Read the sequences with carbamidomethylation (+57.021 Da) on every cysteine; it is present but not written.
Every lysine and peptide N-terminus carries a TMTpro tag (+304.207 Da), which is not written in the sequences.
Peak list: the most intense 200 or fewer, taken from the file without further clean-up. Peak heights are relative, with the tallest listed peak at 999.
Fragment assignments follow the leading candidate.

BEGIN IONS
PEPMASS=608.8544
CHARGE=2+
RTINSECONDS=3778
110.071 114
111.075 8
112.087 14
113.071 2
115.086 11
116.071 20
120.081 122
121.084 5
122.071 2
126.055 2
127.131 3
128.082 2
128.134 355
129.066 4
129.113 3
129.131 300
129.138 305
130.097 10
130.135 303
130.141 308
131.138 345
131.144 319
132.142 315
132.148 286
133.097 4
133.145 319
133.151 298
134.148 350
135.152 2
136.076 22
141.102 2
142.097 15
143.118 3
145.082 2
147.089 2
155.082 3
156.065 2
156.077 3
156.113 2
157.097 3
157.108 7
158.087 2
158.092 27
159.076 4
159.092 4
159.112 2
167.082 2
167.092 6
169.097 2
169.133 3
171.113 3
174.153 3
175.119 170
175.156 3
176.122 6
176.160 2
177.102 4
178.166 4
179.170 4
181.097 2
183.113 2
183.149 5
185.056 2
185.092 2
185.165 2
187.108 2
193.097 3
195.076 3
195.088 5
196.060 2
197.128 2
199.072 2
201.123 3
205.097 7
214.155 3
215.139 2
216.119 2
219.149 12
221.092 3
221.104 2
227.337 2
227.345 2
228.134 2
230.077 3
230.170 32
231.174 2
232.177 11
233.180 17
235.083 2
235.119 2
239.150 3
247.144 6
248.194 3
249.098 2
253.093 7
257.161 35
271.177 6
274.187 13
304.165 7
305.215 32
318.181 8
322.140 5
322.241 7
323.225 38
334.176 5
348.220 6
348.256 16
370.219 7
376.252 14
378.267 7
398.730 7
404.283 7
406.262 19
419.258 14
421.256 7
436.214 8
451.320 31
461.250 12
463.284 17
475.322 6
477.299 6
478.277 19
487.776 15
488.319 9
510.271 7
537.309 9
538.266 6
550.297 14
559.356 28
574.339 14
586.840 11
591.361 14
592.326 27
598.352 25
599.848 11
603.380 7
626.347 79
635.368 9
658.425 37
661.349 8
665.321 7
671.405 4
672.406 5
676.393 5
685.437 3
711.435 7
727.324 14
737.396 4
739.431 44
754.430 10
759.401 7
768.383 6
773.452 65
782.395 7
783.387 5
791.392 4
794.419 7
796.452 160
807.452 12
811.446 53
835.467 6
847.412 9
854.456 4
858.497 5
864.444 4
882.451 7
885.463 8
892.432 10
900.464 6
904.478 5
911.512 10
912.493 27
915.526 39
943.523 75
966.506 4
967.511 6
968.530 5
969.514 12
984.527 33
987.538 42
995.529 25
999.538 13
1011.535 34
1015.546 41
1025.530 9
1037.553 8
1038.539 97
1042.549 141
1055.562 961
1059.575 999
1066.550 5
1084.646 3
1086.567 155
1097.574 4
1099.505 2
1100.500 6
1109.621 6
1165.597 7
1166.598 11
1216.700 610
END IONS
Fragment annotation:
y1 175.119
y2 274.187
y3 421.256
y4 478.277
y5 591.361
y6 754.430
y7 811.446
b1 406.262
b2 463.284
b3 626.347
b4 739.431
b5 796.452
b6 943.523
y1-H2O 157.108
y1-NH3 158.092
y2-NH3 257.161
y4-NH3 461.250
y5-NH3 574.339
y6-NH3 737.396
y7-NH3 794.419
a1 378.267
a3 598.352
a4 711.435
a6 915.526
parent-H2O++ 599.848
parent 1216.700
imm R-NH3 112.087
imm F 120.081
imm R 129.113
imm Y 136.076
tag ion 305.215
reporter 127.131
reporter 128.134
reporter 129.131
reporter 129.138
reporter 130.135
reporter 130.141
reporter 131.138
reporter 131.144
reporter 132.142
reporter 132.148
reporter 133.145
reporter 133.151
reporter 134.148
reporter 135.152
imm F isotope 121.084
y1 isotope 176.122
Sequences that fit:
  TGYLGFVR, firm, 99%
Modified residues: only the fixed ones
Theoretical neutral mass: 1215.6936 Da
Precursor error: +0.5 ppm
Backbone bonds with an ion: 7 of 7
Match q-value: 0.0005
Protein match: Disco-interacting protein 2 homolog B (Dip2b, A0ABK0M0J6)
Neutral mass: 1215.694 Da
Stretches of unproven order: none

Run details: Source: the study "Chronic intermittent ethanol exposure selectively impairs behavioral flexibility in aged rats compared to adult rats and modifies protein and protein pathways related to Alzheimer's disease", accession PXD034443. Taxonomy: Rattus norvegicus. Sample details: material: hippocampus; time: aged (70 weeks old at start); tmt mix: ethanol gavage and water gavage rats; fraction: 13. Digest: trypsin. Spectra were acquired on Q Exactive HF.